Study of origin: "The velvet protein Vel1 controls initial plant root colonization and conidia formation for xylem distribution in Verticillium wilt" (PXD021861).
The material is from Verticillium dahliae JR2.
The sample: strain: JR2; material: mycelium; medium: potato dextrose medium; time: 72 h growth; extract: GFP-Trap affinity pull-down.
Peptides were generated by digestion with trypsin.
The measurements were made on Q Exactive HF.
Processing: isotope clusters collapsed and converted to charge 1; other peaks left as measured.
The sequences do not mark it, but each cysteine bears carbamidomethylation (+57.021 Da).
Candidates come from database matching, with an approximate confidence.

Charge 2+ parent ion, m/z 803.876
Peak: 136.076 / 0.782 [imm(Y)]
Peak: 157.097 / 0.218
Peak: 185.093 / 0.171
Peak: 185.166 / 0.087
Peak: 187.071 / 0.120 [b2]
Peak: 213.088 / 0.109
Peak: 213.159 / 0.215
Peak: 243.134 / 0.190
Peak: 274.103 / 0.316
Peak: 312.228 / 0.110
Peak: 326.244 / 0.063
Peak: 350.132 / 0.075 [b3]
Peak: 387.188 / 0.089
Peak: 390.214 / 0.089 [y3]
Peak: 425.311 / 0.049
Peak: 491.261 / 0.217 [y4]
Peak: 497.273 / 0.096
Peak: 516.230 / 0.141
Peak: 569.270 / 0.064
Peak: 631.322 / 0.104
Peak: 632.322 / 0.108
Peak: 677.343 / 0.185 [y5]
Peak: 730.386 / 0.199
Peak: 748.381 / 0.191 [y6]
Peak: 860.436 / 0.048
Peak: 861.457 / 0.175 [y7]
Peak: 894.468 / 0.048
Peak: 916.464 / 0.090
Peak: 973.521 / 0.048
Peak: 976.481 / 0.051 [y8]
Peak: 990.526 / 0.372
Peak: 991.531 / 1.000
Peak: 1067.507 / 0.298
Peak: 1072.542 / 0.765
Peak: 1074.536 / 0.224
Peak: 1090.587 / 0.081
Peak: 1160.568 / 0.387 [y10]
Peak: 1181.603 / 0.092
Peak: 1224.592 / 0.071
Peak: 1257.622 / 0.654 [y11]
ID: ADYPSPDLAWTGWK, probability 90%
Modifications: none
Monoisotopic mass: 1605.7464 Da
Precursor neutral mass: 1605.737 Da
Order not fixed by the main ion series: A1-D2, S5-P6, G12-K14